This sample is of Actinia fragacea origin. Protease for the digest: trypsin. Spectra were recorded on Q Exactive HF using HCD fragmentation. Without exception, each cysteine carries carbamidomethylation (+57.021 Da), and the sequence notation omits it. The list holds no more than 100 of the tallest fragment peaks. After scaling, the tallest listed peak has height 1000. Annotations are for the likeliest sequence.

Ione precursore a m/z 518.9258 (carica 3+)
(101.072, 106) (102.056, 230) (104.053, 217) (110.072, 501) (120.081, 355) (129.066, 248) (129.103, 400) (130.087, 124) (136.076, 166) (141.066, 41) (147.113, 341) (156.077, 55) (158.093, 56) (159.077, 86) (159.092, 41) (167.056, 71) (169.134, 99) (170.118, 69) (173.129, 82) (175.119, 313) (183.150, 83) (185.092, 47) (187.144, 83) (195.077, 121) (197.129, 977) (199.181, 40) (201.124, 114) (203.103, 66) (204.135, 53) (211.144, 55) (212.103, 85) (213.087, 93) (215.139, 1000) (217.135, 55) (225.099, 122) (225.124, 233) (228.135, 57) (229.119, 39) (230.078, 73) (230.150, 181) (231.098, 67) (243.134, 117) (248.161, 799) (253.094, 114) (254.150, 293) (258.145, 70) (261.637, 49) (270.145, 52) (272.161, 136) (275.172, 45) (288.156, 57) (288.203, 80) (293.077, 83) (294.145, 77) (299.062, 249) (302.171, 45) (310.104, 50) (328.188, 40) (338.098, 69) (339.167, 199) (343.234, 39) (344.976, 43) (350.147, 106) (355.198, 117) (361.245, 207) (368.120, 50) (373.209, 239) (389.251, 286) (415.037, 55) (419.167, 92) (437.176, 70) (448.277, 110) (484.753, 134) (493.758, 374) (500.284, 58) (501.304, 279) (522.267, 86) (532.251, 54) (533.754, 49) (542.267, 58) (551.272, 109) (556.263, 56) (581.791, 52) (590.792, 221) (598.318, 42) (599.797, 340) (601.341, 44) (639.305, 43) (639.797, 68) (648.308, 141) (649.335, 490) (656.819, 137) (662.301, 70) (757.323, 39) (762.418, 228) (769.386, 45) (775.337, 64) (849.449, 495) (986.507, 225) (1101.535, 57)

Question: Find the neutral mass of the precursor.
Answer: Computed: 1553.756 Da. Method: (m/z − 1.00728) × 3.

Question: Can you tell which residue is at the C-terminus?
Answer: It is arginine (R).

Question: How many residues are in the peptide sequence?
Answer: 13 amino acid residues.

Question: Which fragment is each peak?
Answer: 215.14 -> a2+ | 110.07 -> immonium H | 849.45 -> y7+ | 649.34 -> y5+ | 493.76 -> y8++ | 599.80 -> y10++ | 175.12 -> y1+ | 389.25 -> y3+ | 225.12 -> b2-H2O+ | 102.06 -> a1+ | 762.42 -> y6+ | 986.51 -> y8+ | 590.79 -> y10-H2O++ | 104.05 -> immonium M | 339.17 -> b3-H2O+ | 648.31 -> y11-NH3++ | 656.82 -> y11++ | 484.75 -> y8-H2O++ | 225.10 -> int HS | 243.13 -> b2+ | 253.09 -> int DH | 201.12 -> int SI | 551.27 -> y9++ | 350.15 -> int PDH | 213.09 -> int PD | 212.10 -> int NP | 173.13 -> int SI-CO | 288.20 -> y2+ | 437.18 -> int PDHS | 231.10 -> int ET | 203.10 -> int ET-CO | 775.34 -> b7-H2O+ | 542.27 -> y9-H2O++ | 500.28 -> y4-H2O+ | 228.14 -> int IN | 1101.54 -> y9+ | 158.09 -> y1-NH3+ | 185.09 -> int PD-CO

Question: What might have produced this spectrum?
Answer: EINPDHSIMETLR
Confidence: 0.99

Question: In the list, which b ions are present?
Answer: b2.